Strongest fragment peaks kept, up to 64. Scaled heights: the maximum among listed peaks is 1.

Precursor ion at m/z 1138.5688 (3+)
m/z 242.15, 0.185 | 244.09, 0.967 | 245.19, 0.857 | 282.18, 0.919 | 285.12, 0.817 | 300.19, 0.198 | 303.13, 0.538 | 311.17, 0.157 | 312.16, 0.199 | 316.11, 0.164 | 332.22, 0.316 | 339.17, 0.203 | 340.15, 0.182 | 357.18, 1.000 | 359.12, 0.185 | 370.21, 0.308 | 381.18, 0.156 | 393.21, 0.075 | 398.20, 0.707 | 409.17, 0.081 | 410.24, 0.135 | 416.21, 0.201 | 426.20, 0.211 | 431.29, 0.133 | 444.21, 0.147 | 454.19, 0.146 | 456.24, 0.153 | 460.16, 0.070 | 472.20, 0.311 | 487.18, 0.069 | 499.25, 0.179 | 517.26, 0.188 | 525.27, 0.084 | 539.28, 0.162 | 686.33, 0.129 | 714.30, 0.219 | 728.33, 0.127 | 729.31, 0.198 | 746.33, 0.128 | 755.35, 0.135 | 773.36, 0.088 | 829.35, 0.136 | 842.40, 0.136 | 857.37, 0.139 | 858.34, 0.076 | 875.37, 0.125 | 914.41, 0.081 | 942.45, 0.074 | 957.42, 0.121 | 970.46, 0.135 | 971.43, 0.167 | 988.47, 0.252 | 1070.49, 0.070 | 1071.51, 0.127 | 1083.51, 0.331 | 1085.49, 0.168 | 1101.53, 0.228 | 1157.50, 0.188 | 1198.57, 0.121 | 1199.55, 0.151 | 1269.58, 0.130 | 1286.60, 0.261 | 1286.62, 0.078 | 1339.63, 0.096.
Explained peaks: internal ENI 357.18 | internal QD 244.09 | internal LVS-H2O 282.18 | y2 245.19 | b3-H2O 285.12 | b4-H2O 398.20 | b3 303.13 | y3 332.22 | internal LNAA 370.21 | b9 988.47 | b10 1101.53 | internal ENI-H2O 339.17 | b4 416.21 | b7-NH3 729.31 | internal LVS 300.19 | b5 517.26 | internal QL 242.15 | internal NDE 359.12 | b5-H2O 499.25 | b9-NH3 971.43 | internal GEE 316.11 | internal DQLV 456.24 | internal LTND 444.21 | b8-H2O 857.37 | b9-H2O 970.46 | y4 431.29 | b12-NH3 1269.58 | b7 746.33 | b8 875.37 | b11-NH3 1198.57 | b12 1286.62 | b8-NH3 858.34 | internal TNDE 460.16 | internal NQDE 487.18
Possible peptides:
#1 SQSLTNDELLNAAGEELKNQDENIDQLVSIL - 90%
Modifications: none; Theoretical neutral mass: 3412.6846 Da; Mass error: +0.0 ppm; Intensity explained: 69%; Bonds covered: 11 of 30; Source protein: Uncharacterized protein (SMACR_05559, A0A8S8ZTV1); Location: 63-93; Peptide ends: one end was not made by the enzyme

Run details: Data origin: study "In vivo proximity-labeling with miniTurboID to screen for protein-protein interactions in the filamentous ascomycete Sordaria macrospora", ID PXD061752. Species: Sordaria macrospora. Experimental condition: material: mycelium, biotin affinity-enriched proteins; medium: Biomalt maize medium. The proteins had been digested by trypsin. Mass spectrometer used: Q Exactive HF. Fragment peaks have been charge-reduced to 1+ wherever their charge could be determined.